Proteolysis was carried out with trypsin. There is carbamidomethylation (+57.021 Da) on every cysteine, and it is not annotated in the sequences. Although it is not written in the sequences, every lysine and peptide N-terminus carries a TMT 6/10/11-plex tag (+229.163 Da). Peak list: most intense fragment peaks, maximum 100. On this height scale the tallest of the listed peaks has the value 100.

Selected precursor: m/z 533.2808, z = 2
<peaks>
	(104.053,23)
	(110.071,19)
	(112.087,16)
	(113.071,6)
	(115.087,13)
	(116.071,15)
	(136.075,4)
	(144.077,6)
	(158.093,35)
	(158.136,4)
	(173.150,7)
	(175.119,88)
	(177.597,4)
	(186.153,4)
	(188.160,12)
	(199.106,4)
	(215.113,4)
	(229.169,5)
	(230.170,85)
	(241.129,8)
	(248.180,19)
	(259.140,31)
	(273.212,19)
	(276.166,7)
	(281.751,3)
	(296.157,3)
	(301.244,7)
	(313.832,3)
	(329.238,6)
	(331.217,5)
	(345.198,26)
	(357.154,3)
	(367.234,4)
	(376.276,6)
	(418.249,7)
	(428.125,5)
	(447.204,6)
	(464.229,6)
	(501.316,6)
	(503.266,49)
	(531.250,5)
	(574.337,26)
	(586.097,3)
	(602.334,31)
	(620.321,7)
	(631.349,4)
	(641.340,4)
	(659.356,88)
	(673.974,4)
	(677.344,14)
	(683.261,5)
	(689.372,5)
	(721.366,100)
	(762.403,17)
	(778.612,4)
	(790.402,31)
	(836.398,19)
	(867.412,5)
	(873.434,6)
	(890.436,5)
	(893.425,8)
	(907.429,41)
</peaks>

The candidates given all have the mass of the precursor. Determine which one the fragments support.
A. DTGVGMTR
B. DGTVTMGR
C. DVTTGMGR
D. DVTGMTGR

A.

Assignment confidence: confident
Fragment annotation:
721.37 → y(7)
659.36 → b(5)
175.12 → y(1)
230.17 → whole tag
503.27 → b(3)
158.09 → y(1)-NH3
259.14 → y(2)-NH3
790.40 → b(6)
602.33 → b(4)
345.20 → b(1)
574.34 → a(4)
104.05 → immonium M
762.40 → a(6)
112.09 → immonium R-NH3
418.25 → a(2)
620.32 → y(6)
276.17 → y(2)
447.20 → y(4)-NH3
464.23 → y(4)
873.43 → b(7)-H2O
641.34 → b(5)-H2O